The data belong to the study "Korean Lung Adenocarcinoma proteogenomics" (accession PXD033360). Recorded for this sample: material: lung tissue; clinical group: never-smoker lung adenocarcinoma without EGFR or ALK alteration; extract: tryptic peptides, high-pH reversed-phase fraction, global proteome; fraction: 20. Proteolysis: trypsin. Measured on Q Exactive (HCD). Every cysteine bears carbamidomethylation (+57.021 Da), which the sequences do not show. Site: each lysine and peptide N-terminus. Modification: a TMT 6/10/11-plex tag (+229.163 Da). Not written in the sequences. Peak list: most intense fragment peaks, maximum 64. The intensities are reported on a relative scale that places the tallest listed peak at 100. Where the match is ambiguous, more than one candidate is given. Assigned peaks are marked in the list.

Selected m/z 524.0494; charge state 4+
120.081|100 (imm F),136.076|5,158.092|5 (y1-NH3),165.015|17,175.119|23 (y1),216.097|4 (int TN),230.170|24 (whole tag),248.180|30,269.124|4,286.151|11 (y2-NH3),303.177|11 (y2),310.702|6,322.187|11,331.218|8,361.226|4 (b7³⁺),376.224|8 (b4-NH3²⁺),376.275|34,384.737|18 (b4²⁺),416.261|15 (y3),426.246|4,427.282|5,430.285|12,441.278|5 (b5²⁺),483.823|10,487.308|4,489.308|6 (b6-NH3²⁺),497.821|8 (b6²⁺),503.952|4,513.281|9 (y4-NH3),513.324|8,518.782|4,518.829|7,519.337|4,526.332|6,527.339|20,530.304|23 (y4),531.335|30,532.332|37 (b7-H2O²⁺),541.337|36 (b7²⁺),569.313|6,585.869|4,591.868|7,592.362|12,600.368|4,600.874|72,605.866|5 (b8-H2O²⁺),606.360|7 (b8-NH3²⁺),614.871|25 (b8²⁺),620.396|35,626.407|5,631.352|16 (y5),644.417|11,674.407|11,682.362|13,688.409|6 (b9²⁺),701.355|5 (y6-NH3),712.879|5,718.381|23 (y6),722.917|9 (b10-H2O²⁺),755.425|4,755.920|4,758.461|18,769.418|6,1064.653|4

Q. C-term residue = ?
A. Arginine (R)

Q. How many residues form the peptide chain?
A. 15 residues.

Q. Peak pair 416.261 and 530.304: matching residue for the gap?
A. That is a gap of 114.043, so it matches asparagine (N) (residue mass 114.043).

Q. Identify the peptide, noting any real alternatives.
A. RRPEILSFFSTNLQR
ID confidence: firm, 99%

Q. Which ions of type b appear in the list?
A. b4, b5, b6, b7, b8 and b9.